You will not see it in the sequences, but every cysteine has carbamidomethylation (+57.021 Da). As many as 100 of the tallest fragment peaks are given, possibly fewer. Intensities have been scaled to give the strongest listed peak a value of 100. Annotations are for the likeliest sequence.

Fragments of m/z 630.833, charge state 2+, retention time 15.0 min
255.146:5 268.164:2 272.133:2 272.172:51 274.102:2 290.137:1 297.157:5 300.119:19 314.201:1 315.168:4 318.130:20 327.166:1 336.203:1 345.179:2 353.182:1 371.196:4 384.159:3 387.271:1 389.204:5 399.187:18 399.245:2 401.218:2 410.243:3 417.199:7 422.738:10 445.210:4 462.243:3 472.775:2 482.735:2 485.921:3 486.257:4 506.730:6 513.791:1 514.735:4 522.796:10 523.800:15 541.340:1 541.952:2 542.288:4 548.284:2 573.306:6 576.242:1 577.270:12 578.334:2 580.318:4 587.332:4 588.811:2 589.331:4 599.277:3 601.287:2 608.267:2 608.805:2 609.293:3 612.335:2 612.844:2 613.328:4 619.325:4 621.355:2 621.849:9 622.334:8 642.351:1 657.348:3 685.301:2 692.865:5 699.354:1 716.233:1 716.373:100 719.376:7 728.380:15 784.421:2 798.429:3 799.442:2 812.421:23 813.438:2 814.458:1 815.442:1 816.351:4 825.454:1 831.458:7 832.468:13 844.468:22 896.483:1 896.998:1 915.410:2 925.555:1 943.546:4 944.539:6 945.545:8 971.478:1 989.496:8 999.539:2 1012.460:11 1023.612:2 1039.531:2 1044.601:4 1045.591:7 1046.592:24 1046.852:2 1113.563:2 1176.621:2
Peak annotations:
y2	272.172
y3	401.218
y4	548.284
y5	619.325
y6	716.373
y7	844.468
y7^2+	422.738
y8	943.546
y9	1044.601
y9^2+	522.796
y10^2+	580.318
b3	318.130
b4	417.199
b6	642.351
b9	989.496
y2-NH3	255.146
y6-NH3	699.354
y9-H2O^2+	513.791
b3-H2O	300.119
b4-H2O	399.187
b9-H2O	971.478
a3	290.137
a4	389.204
int. PAFE	445.210
Top candidate: TDTVKPAFEPR (prob. 0.99)
Modified residues: none
Elemental formula: C56H89N15O18
Calculated mass: 1259.6510 Da
Backbone bonds with an ion: 9 of 10
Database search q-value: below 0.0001
Source protein: DUF2169 domain-containing protein (MXAN_7132, Q1CWH8)
Residues: 162-172
Taxon: Myxococcus xanthus
Order not fixed by the main ion series: P10-R11

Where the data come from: The analysed material came from Myxococcus xanthus DK 1622. Sample details: strain: DK1622 background; material: cells. The proteins underwent trypsin digestion. Recorded with HCD fragmentation (instrument: Orbitrap Exploris 480).